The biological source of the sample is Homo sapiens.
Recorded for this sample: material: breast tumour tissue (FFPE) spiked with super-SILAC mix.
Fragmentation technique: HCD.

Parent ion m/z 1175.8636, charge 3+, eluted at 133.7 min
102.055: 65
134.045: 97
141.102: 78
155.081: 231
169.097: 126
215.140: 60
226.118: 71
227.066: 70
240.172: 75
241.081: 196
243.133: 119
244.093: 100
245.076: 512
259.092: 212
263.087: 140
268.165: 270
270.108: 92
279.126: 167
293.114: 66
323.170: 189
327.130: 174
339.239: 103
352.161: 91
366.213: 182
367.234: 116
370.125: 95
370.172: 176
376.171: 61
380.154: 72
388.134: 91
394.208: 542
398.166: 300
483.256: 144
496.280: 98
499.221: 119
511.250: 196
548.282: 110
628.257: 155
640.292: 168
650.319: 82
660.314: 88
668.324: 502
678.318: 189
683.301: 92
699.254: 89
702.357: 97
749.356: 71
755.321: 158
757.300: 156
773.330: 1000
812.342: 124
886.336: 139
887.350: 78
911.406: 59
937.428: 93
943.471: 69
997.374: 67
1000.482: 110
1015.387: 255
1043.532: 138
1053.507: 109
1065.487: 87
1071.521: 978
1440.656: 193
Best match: APPGAPGPGPGSGAPGSQEEEEEPGLVEGDPGDGAIED, 0.90
Elemental formula: C147H221N39O62
Calculated mass: 3524.5339 Da
Mass error: +9.9 ppm
Bonds covered: 12 of 37
Protein match: Polyadenylate-binding protein 2 (PABPN1, Q86U42)
Organism: Homo sapiens
Order taken from the database: A1-P2, P3-G4, P6-G7, P8-G9, P10-G13, P15-E23, P24-D30, P31-A35
Identified fragments:
m/z 102.055: Imm-E
m/z 134.045: y1
m/z 141.102: a2
m/z 155.081: int. PG
m/z 169.097: b2
m/z 215.140: int. IE-CO
m/z 226.118: int. PGA
m/z 241.081: int. EE-H2O
m/z 243.133: int. IE
m/z 244.093: int. DGA
m/z 245.076: y2-H2O
m/z 259.092: int. EE
m/z 263.087: y2
m/z 268.165: int. PGL
m/z 270.108: int. GDP
m/z 323.170: b4
m/z 327.130: int. GDPG
m/z 366.213: a5
m/z 367.234: int. PGLV
m/z 370.125: int. EEE-H2O
m/z 370.172: int. PGSQ
m/z 376.171: y3
m/z 388.134: int. EEE
m/z 394.208: b5
m/z 398.166: int. PGDGA
m/z 496.280: int. PGLVE
m/z 511.250: int. PGDGAI
m/z 548.282: b7
m/z 628.257: int. PGSQEE
m/z 702.357: b9
m/z 755.321: y8-H2O
m/z 773.330: y8
m/z 1000.482: b13
m/z 1043.532: a14
m/z 1053.507: b14-H2O
m/z 1071.521: b14
m/z 1440.656: y15